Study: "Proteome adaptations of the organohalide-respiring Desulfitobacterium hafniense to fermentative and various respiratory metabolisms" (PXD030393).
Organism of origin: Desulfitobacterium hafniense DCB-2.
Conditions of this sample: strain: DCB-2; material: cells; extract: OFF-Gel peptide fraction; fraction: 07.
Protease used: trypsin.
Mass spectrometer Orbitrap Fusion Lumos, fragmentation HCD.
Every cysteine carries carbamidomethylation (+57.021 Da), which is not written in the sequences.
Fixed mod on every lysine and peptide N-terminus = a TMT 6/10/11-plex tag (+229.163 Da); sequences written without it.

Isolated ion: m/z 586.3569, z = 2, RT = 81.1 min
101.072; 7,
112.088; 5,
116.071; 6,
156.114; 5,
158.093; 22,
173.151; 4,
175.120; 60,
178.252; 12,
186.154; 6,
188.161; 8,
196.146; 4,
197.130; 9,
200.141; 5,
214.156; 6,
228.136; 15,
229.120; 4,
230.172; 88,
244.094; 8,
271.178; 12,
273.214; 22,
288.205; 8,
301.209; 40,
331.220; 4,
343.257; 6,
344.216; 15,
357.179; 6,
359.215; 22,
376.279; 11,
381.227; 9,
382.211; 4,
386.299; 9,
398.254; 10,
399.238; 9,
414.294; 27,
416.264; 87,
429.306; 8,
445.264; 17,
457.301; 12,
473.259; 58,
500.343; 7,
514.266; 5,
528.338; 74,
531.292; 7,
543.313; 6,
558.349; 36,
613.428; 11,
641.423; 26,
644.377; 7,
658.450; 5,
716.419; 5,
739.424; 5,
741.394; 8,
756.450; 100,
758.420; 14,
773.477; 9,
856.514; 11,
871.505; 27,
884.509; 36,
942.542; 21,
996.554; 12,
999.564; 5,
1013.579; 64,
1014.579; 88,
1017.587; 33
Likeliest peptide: ALNLDQIR
Posterior probability: 0.99
Modifications: only the fixed ones; Formula: C48[13C]4H91N14[15N]O15; Calculated monoisotopic mass: 1170.6924 Da; Precursor error: +5.9 ppm; Explained intensity: 60%; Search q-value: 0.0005; Source protein: Arsenate reductase and related (Dhaf_2937, B8FYN7); Organism: Desulfitobacterium hafniense; Neutral mass: 1170.699 Da
Ions assigned: b5 = 756.45 | whole tag = 230.17 | y3 = 416.26 | b3 = 528.34 | y1 = 175.12 | b1 = 301.21 | b6 = 884.51 | b2 = 414.29 | y7 = 871.51 | b4 = 641.42 | a1 = 273.21 | y1-NH3 = 158.09 | int. LN = 228.14 | y6 = 758.42 | y2-NH3 = 271.18 | a4 = 613.43 | a6 = 856.51 | y3-H2O = 398.25 | y3-NH3 = 399.24 | a2 = 386.30 | int. DQ = 244.09 | y2 = 288.21 | y6-NH3 = 741.39 | a3 = 500.34 | y4 = 531.29 | y5 = 644.38 | imm. Q = 101.07 | int. LDQ = 357.18 | y4-NH3 = 514.27 | b5-NH3 = 739.42 | imm. R-NH3 = 112.09 | int. LN-CO = 200.14 | int. LD = 229.12